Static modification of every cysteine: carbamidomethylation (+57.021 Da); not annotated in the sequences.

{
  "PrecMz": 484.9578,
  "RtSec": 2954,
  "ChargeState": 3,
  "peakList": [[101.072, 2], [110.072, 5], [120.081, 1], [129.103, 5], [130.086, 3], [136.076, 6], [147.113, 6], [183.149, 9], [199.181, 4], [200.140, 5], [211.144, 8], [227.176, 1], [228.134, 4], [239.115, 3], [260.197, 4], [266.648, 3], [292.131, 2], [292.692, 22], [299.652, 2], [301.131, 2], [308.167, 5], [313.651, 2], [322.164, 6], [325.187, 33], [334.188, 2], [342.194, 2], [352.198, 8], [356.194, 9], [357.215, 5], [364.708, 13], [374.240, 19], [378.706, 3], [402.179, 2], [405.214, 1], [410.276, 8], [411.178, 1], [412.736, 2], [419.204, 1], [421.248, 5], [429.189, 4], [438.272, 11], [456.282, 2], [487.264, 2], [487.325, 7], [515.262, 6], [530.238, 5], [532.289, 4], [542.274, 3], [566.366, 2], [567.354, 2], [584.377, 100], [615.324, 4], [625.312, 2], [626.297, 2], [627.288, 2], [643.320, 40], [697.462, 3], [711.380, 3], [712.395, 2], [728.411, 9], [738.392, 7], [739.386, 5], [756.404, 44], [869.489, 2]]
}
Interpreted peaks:
m/z 147.113: y1+
m/z 260.197: y2+
m/z 374.240: y3+
m/z 487.325: y4+
m/z 584.377: y5+
m/z 292.692: y5++
m/z 697.462: y6+
m/z 352.198: b3+
m/z 515.262: b4+
m/z 643.320: b5+
m/z 322.164: b5++
m/z 756.404: b6+
m/z 378.706: b6++
m/z 869.489: b7+
m/z 129.103: y1-H2O+
m/z 130.086: y1-NH3+
m/z 357.215: y3-NH3+
m/z 567.354: y5-NH3+
m/z 334.188: b3-H2O+
m/z 625.312: b5-H2O+
m/z 626.297: b5-NH3+
m/z 313.651: b5-NH3++
m/z 738.392: b6-H2O+
m/z 487.264: a4+
m/z 615.324: a5+
m/z 728.411: a6+
m/z 183.149: int IP-CO
m/z 199.181: int LI-CO
m/z 200.140: int IN-CO
m/z 211.144: int IP
m/z 227.176: int LI
m/z 228.134: int IN
m/z 239.115: int TH
m/z 292.131: int YQ
m/z 301.131: int HY
m/z 325.187: int PIN
m/z 402.179: int THY
m/z 405.214: int YQL
m/z 429.189: int HYQ
m/z 438.272: int IPIN
m/z 530.238: int THYQ
m/z 542.274: int HYQL
m/z 101.072: immonium Q
m/z 110.072: immonium H
m/z 136.076: immonium Y
m/z 739.386: b6-H2O+ isotope
Putative peptide: LTHYQLIPINLK - 99%
Modifications: none
Molecular formula: C69H113N17O17
Mass error: +1.1 ppm
Intensity explained: 86%
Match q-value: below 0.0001
From protein: Bifunctional UDP-sugar hydrolase/5'-nucleotidase (ushA, A0A6L9JNR9)
Species: Photorhabdus laumondii
Order not shown by the fragments: L1-H3

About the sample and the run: Organism of origin: Photorhabdus laumondii. The study examines how the Hfq-dependent small RNA ArcZ controls specialized metabolite production in entomopathogenic bacteria by base-pairing with the mRNA of the repressor HexA. Label-free proteomics of bacterial cell pellets was used alongside transcriptomics to describe the regulon. enzyme=trypsin. The mass spectrometer was Q Exactive.